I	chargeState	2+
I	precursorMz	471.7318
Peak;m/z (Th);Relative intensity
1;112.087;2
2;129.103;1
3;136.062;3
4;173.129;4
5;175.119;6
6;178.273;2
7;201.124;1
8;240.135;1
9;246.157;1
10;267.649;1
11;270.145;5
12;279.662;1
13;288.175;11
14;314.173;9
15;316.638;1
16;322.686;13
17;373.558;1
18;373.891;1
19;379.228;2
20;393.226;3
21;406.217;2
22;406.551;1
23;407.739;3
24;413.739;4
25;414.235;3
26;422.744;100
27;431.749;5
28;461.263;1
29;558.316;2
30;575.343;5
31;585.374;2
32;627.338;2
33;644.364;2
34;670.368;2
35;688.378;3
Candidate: SLS(+79.97)PFRR (firm, 99%)
PTMs: phosphorylation on S3; Chemical formula: C38H64N13O13P; Error: +0.7 ppm; Intensity explained: 76%; Backbone bonds with an ion: 3 of 6; Order taken from the database: S1-L2, P4-R6
Fragment annotation:
175.12,y1
575.34,y4
288.18,y4++
201.12,b2
461.26,y3-NH3
558.32,y4-NH3
279.66,y4-NH3++
644.36,y5-H3PO4
322.69,y5-H3PO4++
379.23,y6-H3PO4++
270.15,b3-H3PO4
670.37,b6-H3PO4
173.13,a2
422.74,precursor-H3PO4++
112.09,imm R-NH3

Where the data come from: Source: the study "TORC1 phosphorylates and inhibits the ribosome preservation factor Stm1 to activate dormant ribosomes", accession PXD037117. Species listed for the study: Saccharomyces cerevisiae and Homo sapiens. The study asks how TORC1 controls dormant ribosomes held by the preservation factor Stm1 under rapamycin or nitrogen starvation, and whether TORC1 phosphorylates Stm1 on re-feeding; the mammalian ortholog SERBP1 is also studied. Sample conditions: extract: phosphopeptides (Fe(III)-IMAC enrichment). MS instrument: Orbitrap Fusion Lumos.